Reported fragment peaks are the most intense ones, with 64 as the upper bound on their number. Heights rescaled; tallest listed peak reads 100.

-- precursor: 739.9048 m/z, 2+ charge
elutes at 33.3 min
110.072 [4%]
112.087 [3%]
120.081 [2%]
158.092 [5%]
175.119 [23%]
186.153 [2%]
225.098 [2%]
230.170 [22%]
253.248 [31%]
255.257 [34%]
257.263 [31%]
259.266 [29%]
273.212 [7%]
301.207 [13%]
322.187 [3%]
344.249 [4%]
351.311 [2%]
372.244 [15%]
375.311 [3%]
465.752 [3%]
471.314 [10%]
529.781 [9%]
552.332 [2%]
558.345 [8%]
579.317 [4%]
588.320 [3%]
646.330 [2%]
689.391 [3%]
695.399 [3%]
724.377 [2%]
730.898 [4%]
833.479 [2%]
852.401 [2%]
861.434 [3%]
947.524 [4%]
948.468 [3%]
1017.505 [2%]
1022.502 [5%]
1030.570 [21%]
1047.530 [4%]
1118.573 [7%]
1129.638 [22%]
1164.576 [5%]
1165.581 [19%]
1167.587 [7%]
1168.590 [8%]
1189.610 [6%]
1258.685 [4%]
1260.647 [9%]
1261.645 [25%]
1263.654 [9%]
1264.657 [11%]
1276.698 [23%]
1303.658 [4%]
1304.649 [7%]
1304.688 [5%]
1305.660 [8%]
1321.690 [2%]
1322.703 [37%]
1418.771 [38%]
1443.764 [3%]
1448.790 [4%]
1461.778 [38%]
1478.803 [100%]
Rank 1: unidentified
Measured neutral mass: 1477.795 Da

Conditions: Taxon: Lathyrus oleraceus subsp. oleraceus. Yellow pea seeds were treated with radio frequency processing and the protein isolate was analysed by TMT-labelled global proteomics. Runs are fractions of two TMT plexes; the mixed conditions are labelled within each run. Protein isolate from pea seeds, TMT labelling, fractionation into 8 fractions per plex, LC-MS/MS on Q Exactive. Sample details: material: seed protein isolate. Proteolytic enzyme: trypsin. The mass spectrometer used for acquisition was Q Exactive.